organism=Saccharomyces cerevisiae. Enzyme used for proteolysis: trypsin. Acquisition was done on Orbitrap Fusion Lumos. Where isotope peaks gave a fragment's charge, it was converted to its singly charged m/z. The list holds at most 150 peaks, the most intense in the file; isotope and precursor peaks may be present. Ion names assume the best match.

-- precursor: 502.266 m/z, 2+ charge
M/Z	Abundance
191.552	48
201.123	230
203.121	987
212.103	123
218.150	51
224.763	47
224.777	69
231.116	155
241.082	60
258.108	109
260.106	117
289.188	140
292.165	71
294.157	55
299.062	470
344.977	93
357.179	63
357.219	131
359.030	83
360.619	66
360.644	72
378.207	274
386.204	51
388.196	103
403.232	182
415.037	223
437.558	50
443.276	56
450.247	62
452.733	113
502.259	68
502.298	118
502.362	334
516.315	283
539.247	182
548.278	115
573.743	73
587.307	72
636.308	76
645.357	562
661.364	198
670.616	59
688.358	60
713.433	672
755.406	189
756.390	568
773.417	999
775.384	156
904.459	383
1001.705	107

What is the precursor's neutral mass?
(m/z − 1.00728) × 2 = 1002.517 Da.

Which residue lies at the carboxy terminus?
K = lysine.

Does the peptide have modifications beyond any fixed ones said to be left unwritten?
No modification to report.

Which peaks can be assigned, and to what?
201.123 → y2-NH3
203.121 → a2
218.150 → y2
231.116 → b2
258.108 → int. QE
260.106 → int. MQ
289.188 → y3
357.179 → int. ELN
378.207 → y7-H2O²⁺
386.204 → y4-NH3
403.232 → y4
452.733 → y8²⁺
516.315 → y5
645.357 → y6
755.406 → y7-H2O
756.390 → y7-NH3
773.417 → y7
904.459 → y8

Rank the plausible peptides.
VMQELNAAK [high]

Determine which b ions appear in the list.
b2.

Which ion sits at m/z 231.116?
m/z 231.116 = b2; the first 2 residues (VM), charge 1+.

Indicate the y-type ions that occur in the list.
y2, y3, y4, y5, y6, y7 and y8.

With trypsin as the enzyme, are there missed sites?
No missed sites.